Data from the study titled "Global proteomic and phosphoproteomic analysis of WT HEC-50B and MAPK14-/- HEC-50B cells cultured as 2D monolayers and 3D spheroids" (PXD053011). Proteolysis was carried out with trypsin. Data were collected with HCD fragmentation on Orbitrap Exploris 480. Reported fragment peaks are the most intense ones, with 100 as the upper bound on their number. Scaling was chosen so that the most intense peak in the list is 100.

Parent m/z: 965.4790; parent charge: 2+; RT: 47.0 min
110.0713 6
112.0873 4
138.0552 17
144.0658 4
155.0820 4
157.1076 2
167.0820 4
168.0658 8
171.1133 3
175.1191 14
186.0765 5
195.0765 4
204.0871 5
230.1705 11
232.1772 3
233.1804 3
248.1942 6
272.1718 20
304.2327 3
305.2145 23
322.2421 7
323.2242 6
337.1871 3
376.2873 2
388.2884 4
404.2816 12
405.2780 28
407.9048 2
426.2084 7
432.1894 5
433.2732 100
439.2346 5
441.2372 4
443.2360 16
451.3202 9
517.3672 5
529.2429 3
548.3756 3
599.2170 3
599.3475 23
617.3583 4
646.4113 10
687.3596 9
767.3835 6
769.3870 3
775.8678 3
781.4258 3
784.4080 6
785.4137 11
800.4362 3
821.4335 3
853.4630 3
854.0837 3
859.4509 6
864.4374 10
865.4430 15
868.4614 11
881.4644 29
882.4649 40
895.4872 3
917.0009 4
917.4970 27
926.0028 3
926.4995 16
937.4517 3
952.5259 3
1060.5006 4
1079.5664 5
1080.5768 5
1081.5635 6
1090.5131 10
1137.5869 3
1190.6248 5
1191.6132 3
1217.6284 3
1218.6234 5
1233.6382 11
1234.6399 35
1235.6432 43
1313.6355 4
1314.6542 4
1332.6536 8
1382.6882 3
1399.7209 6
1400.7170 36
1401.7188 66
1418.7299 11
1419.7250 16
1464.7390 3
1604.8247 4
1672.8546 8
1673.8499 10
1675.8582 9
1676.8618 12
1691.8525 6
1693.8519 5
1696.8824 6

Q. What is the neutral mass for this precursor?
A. 1928.943 Da [(m/z − 1.00728) × 2].

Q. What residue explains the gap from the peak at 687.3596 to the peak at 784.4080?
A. The spacing of 97.0484 matches proline (P), whose residue mass is 97.0528.

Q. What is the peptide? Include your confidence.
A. (tmtpro)-QPS(ph)PGPTPPPFPGNR - high; (tmtpro)-QPSPGPT(ph)PPPFPGNR - very low
Same sequence; the site is what is uncertain.

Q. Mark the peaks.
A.
433.27  b1+
881.46  y8+
405.28  a1+
599.35  b3-H3PO4+
305.21  intact tag
443.24  y4+
175.12  y1+
1233.64  y12+
864.44  y8-NH3+
687.36  y6+
426.21  y4-NH3+
784.41  y7+
1399.72  y14-H3PO4+
767.38  y7-NH3+
1080.58  y10+ isotope
1079.57  y10+
439.23  int(PPPF)
441.24  y8++
112.09  imm. R-NH3
157.11  y1-H2O+

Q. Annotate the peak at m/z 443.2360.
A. The ion y4+ gives the peak at m/z 443.2360; it corresponds to the last 4 residues (PGNR), charge 1+.